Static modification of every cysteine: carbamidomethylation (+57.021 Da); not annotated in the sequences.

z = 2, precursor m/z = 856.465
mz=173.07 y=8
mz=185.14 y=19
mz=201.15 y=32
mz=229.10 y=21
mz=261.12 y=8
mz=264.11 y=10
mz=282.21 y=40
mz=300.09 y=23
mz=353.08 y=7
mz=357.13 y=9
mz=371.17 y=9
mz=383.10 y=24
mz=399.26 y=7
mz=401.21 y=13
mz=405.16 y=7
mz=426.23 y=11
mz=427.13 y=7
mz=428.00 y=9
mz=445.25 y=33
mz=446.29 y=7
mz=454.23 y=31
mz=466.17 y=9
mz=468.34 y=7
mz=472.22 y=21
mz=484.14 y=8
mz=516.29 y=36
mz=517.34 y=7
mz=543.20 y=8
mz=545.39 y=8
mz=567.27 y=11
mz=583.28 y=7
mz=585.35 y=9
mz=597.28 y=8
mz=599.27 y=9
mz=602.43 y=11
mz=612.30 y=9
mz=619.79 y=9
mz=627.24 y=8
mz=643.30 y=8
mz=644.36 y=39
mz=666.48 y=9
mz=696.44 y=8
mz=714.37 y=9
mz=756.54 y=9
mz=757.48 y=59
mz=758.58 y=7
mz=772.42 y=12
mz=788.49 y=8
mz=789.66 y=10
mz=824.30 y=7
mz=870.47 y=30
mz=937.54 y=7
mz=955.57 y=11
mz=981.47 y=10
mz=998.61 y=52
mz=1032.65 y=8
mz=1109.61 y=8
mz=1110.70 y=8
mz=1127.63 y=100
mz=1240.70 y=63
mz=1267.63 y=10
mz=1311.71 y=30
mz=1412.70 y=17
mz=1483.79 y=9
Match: DLATALEQLLQAYPR(+10)
Reliability: high
Other candidates: -
Elemental formula: C70[13C]6H124N16[15N]4O24
Monoisotopic mass: 1710.9180 Da
Matched intensity: 77%
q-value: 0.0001
Source protein: BH3-interacting domain death agonist (BID, P55957)
Location: 126-140
Measured neutral mass: 1710.915 Da
Fragment assignments: 185.14 -> y1, 201.15 -> a2, 229.10 -> b2, 264.11 -> y2-18, 282.21 -> y2, 300.09 -> b3, 383.10 -> b4-18, 401.21 -> b4, 445.25 -> y3, 446.29 -> y3 M+1, 454.23 -> b5-18, 472.22 -> b5, 516.29 -> y4, 517.34 -> y4 M+1, 567.27 -> b6-18, 585.35 -> b6, 627.24 -> y5-17, 644.36 -> y5, 696.44 -> b7-18, 714.37 -> b7, 757.48 -> y6, 758.58 -> y6 M+1, 824.30 -> b8-18, 870.47 -> y7, 937.54 -> b9-18, 955.57 -> b9, 981.47 -> y8-17, 998.61 -> y8, 1109.61 -> y9-18, 1127.63 -> y9, 1240.70 -> y10, 1267.63 -> b12, 1311.71 -> y11, 1412.70 -> y12, 1483.79 -> y13

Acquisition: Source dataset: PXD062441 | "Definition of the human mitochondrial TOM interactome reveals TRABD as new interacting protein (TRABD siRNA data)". Sample from Homo sapiens. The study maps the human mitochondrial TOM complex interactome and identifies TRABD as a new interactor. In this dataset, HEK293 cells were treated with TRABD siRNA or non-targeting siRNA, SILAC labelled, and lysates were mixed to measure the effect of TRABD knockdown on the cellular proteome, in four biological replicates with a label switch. Sample details: strain: HEK293 Flp-In T-REx; material: whole cell lysate; medium: SILAC DMEM high glucose with 10% dialyzed FBS; time: 72 h after siRNA transfection; silac mix: TRABD siRNA versus non-targeting siRNA. Peptides were produced with trypsin as the protease. Precursors were fragmented using HCD; instrument: Orbitrap Ascend. The fragment scans are low resolution (about ±0.5 m/z).